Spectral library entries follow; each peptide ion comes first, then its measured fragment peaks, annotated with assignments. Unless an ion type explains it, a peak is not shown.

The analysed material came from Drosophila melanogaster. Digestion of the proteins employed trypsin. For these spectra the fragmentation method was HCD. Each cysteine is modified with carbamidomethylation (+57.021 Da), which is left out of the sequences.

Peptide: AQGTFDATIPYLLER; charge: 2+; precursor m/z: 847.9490
101.072 [3] immonium Q
120.081 [15] immonium F
136.076 [6] immonium Y
159.077 [4] int. GT
175.120 [13] y_1+
183.077 [11] b_2-NH3+
200.104 [26] b_2+
240.099 [3] b_3-NH3+
243.135 [3] int. LE
257.125 [8] b_3+
304.163 [4] y_2+
340.163 [5] b_4-H2O+
358.174 [4] b_4+
364.152 [3] int. TFD
374.209 [3] int. IPY
417.248 [5] y_3+
421.171 [3] int. GTFD
530.330 [3] y_4+
773.424 [5] y_6-NH3+
774.346 [4] b_8-H2O+
790.449 [100] y_6+
887.433 [3] b_9-H2O+
903.535 [18] y_7+
1004.583 [36] y_8+
1075.622 [25] y_9+
1190.647 [32] y_10+
1337.714 [25] y_11+
1438.753 [4] y_12+
1495.785 [18] y_13+
Est. probability: 99%